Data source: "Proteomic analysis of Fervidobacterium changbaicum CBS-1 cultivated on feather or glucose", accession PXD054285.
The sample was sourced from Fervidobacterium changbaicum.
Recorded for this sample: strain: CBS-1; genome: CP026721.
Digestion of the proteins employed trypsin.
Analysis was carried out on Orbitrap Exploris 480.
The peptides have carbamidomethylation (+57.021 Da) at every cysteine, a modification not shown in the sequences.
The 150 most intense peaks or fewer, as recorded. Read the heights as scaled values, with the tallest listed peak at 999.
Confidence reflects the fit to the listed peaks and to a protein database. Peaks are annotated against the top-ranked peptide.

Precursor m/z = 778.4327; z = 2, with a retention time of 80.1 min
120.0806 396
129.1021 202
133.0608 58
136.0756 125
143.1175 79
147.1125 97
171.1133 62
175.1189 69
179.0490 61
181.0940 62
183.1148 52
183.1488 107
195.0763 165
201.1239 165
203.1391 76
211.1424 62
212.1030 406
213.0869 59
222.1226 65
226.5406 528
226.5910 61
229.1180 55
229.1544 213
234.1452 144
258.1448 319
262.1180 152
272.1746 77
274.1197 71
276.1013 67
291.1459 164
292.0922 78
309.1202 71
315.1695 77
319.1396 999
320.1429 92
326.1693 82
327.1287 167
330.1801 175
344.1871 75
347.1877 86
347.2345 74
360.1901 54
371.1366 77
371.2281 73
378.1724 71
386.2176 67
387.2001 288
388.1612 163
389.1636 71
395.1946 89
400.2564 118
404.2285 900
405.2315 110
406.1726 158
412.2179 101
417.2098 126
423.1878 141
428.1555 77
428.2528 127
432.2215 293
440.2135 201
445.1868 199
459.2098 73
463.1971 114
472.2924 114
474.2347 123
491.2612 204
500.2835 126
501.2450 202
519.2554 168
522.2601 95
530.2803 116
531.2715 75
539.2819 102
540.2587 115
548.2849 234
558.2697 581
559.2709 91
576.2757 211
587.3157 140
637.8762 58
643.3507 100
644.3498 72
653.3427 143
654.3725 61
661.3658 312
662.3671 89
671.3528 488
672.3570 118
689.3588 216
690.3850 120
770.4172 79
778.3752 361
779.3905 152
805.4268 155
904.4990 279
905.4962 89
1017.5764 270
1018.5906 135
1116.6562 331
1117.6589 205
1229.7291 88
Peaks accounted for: 147.1125 = y1 +K, 234.1452 = y2 +S, 347.2345 = y3 +I, 805.4268 = y7, 904.4990 = y8 +V, 1017.5764 = y9 +I, 1116.6562 = y10 +V, 1229.7291 = y11 +I, 212.1030 = b2 +NP, 327.1287 = b3 +D, 440.2135 = b4 +I, 539.2819 = b5 +V, 129.1021 = y1-18, 500.2835 = y9-18(2+), 195.0763 = b2-17, 309.1202 = b3-18, 423.1878 = b4-17, 522.2601 = b5-17, 412.2179 = a4, 905.4962 = y8 isotope, 1117.6589 = y10 isotope
Match: NPDIVIVDTEIISK (99%)
Elemental formula: C69H118N16O24
Theoretical neutral mass: 1554.8505 Da
Backbone bonds with an ion: 9 of 13
Species: Fervidobacterium changbaicum
Neutral mass: 1554.851 Da
Stretches of unproven order: N1-P2, D8-I11